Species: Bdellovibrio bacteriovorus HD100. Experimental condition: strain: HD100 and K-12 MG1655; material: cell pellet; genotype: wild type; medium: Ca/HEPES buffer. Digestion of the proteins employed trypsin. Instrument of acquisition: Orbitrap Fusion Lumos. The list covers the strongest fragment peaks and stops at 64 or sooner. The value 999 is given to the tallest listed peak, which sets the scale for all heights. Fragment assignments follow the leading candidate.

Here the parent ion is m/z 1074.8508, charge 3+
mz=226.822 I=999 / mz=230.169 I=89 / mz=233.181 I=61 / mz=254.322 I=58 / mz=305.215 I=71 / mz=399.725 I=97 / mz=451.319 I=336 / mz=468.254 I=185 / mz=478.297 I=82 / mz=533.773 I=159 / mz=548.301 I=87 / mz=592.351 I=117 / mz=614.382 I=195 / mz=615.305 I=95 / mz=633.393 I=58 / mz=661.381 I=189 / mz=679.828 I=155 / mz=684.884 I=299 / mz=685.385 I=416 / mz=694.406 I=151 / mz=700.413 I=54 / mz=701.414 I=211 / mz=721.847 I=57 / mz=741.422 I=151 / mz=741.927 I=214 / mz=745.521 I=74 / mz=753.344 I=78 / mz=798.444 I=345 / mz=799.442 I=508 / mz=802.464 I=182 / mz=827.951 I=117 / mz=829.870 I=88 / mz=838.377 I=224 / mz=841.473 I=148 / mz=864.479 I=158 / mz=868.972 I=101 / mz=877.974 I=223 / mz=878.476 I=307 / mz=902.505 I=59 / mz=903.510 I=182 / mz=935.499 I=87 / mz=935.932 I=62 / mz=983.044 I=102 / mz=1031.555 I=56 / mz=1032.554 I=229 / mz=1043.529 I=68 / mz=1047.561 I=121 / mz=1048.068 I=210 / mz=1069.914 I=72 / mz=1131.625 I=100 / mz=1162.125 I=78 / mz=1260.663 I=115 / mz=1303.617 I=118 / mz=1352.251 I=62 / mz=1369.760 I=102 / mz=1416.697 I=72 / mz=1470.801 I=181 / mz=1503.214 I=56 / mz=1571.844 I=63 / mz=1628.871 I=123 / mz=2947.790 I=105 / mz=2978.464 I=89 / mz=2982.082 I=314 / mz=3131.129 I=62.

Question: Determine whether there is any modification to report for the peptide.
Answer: Yes. Modification list: a TMTpro tag on the N-terminus, oxidation on M10 and a TMTpro tag on K22.

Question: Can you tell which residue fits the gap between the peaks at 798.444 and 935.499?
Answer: Observed 137.055, residue mass 137.059, matched to histidine (H).

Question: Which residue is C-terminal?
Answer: Lysine, symbol K.

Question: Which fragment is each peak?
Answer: 451.319: y1; 694.406: y3; 841.473: y4; 1303.617: y8; 1416.697: y9; 548.301: b3; 661.381: b4; 798.444: b5; 399.725: b5(2+); 935.499: b6; 468.254: b6(2+); 533.773: b7(2+); 615.305: b8(2+); 679.828: b9(2+); 753.344: b10(2+); 838.377: b12-H2O(2+); 305.215: intact tag

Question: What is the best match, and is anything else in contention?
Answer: [TMTpro]-DAGIHHMYEM[Oxidation]STLIDDTMFNEK[TMTpro]
Chance of being right: 0.99
Next best: -
Apparently also in the isolation window: [TMTpro]-MSK[TMTpro]VEADLNGTPIEVETTSYK[TMTpro], 3+, precursor 1075.58. Ions: 614.382: y2; 701.414: y3; 802.464: y4; 903.510: y5; 1032.554: y6; 1131.625: y7; 1260.663: y8; 1369.760: b7; 1470.801: y10; 1571.844: y11; 1628.871: y12